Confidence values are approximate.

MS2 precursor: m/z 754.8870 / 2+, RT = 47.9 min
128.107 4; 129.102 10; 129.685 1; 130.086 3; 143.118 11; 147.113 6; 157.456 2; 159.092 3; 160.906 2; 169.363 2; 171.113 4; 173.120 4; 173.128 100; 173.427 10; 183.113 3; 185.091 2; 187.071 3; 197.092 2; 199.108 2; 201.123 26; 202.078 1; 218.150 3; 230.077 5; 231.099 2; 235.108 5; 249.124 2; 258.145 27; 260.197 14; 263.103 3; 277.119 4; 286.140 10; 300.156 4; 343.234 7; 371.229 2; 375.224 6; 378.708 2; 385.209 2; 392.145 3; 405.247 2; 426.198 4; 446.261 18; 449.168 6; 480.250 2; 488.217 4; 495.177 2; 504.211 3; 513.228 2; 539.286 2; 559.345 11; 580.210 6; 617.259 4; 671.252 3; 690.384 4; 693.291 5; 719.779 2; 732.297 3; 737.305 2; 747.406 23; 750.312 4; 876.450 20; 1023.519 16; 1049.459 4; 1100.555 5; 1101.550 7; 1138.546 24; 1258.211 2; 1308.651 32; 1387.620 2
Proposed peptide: TVGLDFEGMIADIK, 99%
Mods: none | Calculated monoisotopic mass: 1507.7592 Da | Mass error: +0.1 ppm | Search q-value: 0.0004 | Observed mass: 1507.759 Da
Fragment annotation:
173.128 a2
1308.651 y12
258.145 b3
201.123 b2
1138.546 y10
747.406 y7
876.450 y8
446.261 y4
1023.519 y9
260.197 y2
143.118 int GL-CO
559.345 y5
129.102 y1-H2O
286.140 int GLD
343.234 a4
375.224 y3
449.168 int DFEG
147.113 y1
235.108 int DF-CO
171.113 int GL
300.156 int IAD
690.384 y6
277.119 int FE
187.071 int EG
263.103 int DF
130.086 y1-NH3
183.113 b2-H2O
392.145 int DFE
385.209 int VGLD
249.124 int FE-CO
371.229 b4

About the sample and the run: Proteins were subjected to digestion with trypsin. Precursors were fragmented using HCD; instrument: Orbitrap Fusion.